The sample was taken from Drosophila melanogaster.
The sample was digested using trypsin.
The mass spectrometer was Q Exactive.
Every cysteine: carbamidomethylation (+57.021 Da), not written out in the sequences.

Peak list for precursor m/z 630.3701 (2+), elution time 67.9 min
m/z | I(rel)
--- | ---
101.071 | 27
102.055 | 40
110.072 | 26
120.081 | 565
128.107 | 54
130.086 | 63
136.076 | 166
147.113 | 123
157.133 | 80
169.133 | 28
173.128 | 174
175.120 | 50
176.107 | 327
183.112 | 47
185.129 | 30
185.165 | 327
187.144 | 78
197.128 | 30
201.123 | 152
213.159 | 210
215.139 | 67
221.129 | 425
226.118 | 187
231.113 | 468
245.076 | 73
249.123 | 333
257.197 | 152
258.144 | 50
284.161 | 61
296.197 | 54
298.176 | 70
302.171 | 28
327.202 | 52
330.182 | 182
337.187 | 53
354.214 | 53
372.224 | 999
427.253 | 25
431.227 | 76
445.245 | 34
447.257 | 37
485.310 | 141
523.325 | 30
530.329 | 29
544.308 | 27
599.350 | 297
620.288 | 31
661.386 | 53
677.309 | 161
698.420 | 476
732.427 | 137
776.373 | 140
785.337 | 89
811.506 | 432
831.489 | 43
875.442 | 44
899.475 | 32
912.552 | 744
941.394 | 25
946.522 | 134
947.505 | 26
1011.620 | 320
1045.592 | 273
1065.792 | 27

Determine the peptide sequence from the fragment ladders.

Precursor m/z 630.3701, charge 2+, neutral mass 1258.726 Da.

y-ion series, C-terminus onward, starting at 19.018 (water plus a proton):
y1 147.113: +128.095 = K
y3 372.224: +225.111 = a mass that would fit P + Q
y4 485.310: +113.086 = L/I
y5 599.350: +114.040 = N
y6 698.420: +99.070 = V
y7 811.506: +113.086 = L/I
y8 912.552: +101.046 = T
y9 1011.620: +99.068 = V
From the end of the y ladder to the whole peptide (MH+): 248.11 = a mass that would fit F + T

b ions, from the N-terminus, starting at a proton (1.007):
b2 249.123: +248.116 = a mass that would fit F + T
b? 661.386: +412.263 = an open gap

Result: [gap 248.116]VTLVNL[gap 225.111]K, incomplete where a mass is shown. L = Leu or Ile.

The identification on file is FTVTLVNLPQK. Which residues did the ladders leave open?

FT weighs 248.116, for the gap of 248.116.
PQ weighs 225.111, for the gap of 225.111.
Total: 1258.729 Da calculated, 1258.726 Da from the precursor.

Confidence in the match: near certain
Fragment annotation:
y1	147.113
y3	372.224
y4	485.310
y5	599.350
y6	698.420
y7	811.506
y8	912.552
y9	1011.620
b2	249.123
b6	661.386
y1-NH3	130.086
y2-NH3	258.144
y3-H2O	354.214
b2-H2O	231.113
b3-H2O	330.182
b4-H2O	431.227
b5-H2O	544.308
a2	221.129
internal-TV-CO	173.128
internal-TV-H2O	183.112
internal-LV-CO	185.165
internal-TL-CO	187.144
internal-TL-H2O	197.128
internal-TV	201.123
internal-LV	213.159
internal-TL	215.139
internal-PQ	226.118
internal-TVT-H2O	284.161
internal-TVT	302.171
internal-LVN	327.202
immonium Q	101.071
immonium F	120.081
Further peaks fit a co-eluting peptide: NQEADNLIIVVGTENEK, 3+, precursor 629.32. Ions: y5 620.288, y6 677.309, y7 776.373, b7 785.337, y8 875.442